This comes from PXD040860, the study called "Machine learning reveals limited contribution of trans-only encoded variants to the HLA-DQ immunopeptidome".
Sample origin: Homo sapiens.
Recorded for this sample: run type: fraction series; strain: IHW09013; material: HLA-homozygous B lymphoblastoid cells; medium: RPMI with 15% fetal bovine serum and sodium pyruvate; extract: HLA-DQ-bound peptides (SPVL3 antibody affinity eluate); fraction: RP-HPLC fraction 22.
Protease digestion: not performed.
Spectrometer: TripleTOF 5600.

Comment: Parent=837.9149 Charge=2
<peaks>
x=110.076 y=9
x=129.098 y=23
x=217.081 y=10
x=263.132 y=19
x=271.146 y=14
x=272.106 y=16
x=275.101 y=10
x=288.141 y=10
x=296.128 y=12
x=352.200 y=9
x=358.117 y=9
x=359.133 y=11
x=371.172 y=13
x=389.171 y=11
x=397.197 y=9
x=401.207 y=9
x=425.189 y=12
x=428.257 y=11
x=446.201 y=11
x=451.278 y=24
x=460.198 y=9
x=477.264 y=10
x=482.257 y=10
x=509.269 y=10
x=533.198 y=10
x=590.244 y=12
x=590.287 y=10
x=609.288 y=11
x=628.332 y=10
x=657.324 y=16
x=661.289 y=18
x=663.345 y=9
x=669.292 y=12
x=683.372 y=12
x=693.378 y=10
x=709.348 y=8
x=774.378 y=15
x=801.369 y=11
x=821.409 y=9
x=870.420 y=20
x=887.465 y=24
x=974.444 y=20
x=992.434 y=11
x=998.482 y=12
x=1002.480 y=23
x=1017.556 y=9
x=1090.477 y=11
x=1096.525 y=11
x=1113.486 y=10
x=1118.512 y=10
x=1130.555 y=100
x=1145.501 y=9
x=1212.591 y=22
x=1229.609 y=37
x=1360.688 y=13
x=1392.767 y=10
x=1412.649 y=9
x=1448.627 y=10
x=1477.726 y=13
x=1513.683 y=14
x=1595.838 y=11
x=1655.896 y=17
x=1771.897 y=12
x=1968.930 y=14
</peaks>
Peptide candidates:
1. GVGTMVGADILAGREDN: 99%
Molecular formula: C68H115N21O26S; Calculated monoisotopic mass: 1673.8043 Da; Matched intensity: 38%; Backbone bonds with an ion: 8 of 16; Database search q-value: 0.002; From protein: Solute carrier family 35 member F2 (SLC35F2, Q8IXU6); Protein positions: 174-190; Organism: Homo sapiens; Neutral mass: 1673.815 Da; Order taken from the database: G1-T4, G7-A8, G13-N17
Fragment matches:
129.098,a2+
288.141,int MVG
359.133,y3-H2O+
446.201,b5+
590.244,y5+
661.289,y6+
774.378,y7+
870.420,y8-NH3+
887.465,y8+
1002.480,y9+
1113.486,y11-NH3+
1130.555,y11+
1212.591,y12-NH3+
1229.609,y12+
1360.688,y13+